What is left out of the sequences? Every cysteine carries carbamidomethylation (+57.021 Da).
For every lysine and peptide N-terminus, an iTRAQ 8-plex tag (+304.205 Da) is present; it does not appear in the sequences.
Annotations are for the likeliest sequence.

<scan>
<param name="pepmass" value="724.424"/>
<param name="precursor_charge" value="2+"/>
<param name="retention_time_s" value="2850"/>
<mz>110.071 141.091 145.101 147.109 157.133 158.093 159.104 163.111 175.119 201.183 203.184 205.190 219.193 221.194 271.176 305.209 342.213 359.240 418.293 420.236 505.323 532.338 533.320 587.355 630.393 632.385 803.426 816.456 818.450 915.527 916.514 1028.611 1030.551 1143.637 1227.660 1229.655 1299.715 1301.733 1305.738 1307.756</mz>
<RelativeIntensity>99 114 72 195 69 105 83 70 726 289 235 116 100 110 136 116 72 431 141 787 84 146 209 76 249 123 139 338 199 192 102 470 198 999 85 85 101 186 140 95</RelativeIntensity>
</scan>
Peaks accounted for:
175.119 → y1 +R
359.240 → y3 +AI
630.393 → y6 +LGT
816.456 → y8 +GE
915.527 → y9 +V
1028.611 → y10 +L
420.236 → b1 +D
533.320 → b2 +L
632.385 → b3 +V
818.450 → b5 +GE
158.093 → y1-17
271.176 → y2-17
342.213 → y3-17
505.323 → a2
Sequences that fit:
1) DLVGELGTAIR (0.99)
Modifications: only the fixed ones
Elemental formula: C56[13C]7H110N17[15N]O20
Monoisotopic mass: 1446.8349 Da
Share of listed intensity explained: 50%
Cleavages seen: 6 of 10
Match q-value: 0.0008
Residues whose order the peaks leave open: G4-E5, L6-T8, A9-I10

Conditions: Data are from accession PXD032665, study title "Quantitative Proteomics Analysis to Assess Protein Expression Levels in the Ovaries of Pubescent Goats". The sample analysed here came from Capra hircus. Sample details: strain: Anhui white goat; material: ovary; itraq mix: prepubertal and pubertal ovaries. For digestion, trypsin was used. Analysis was carried out on Q Exactive HF.